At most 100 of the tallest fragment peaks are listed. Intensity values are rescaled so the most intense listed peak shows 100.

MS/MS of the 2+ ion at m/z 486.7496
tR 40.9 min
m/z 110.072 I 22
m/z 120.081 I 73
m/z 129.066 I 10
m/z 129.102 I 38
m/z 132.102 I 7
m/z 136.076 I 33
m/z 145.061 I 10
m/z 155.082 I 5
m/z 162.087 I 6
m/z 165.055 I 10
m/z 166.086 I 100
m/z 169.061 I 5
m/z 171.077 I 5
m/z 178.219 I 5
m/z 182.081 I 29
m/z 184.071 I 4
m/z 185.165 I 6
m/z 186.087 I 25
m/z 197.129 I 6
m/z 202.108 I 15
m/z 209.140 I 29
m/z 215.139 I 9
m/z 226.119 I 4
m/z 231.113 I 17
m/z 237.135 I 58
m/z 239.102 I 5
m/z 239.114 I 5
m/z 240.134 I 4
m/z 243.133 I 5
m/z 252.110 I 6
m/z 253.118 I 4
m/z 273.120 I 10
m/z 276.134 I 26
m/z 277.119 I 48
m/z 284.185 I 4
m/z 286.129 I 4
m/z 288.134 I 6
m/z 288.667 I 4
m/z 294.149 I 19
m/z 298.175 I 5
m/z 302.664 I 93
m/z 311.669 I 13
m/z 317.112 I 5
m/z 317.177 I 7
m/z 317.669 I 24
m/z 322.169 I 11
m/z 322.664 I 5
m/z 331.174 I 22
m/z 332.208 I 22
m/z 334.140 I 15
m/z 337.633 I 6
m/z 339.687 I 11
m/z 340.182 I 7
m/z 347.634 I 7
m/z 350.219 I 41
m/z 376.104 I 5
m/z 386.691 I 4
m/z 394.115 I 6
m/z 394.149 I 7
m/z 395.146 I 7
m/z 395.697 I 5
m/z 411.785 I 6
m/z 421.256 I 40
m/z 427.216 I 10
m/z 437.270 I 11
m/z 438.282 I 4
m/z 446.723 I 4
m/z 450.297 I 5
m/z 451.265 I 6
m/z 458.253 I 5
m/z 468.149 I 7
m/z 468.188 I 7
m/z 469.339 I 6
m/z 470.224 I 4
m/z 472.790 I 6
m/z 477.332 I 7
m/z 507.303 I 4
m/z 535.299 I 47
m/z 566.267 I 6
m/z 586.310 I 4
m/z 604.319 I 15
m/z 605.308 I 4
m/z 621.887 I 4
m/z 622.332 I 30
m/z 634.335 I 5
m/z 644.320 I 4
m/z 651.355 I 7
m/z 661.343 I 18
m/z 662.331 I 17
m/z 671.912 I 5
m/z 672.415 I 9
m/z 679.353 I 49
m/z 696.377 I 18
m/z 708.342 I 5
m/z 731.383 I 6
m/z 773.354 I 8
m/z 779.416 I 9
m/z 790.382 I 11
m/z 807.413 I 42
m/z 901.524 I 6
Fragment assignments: 166.086 y1; 294.149 y2; 237.135 b2; 350.219 b3; 421.256 b4; 535.299 b5; 622.332 b6; 311.669 b6^2+; 679.353 b7; 340.182 b7^2+; 807.413 b8; 276.134 y2-18; 277.119 y2-17; 334.140 y3-17; 332.208 b3-18; 604.319 b6-18; 605.308 b6-17; 302.664 b6-18^2+; 661.343 b7-18; 662.331 b7-17; 331.174 b7-18^2+; 790.382 b8-17; 395.697 b8-17^2+; 209.140 a2; 507.303 a5; 651.355 a7; 779.416 a8; 145.061 internal-SG; 186.087 internal-AN; 273.120 internal-ANS; 110.072 imm. H; 120.081 imm. F
Peptide: HVIANSGQF
Estimated confidence: firm
PTMs: none
Elemental formula: C43H65N13O13
Error: +2.2 ppm
Protein: Nck-associated protein 1-like (NCKAP1L, P55160)
Location: 328-336
Taxon: Homo sapiens
Measured neutral mass: 971.485 Da
Order not shown by the fragments: H1-V2

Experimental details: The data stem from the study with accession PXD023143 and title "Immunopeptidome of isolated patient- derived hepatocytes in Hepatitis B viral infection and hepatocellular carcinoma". The sample is from Homo sapiens. Experimental condition: extract: HLA-I bound peptides (immunoprecipitation). Take into account that no protease digestion was applied to these peptides. Acquisition: HCD on Orbitrap Fusion Lumos.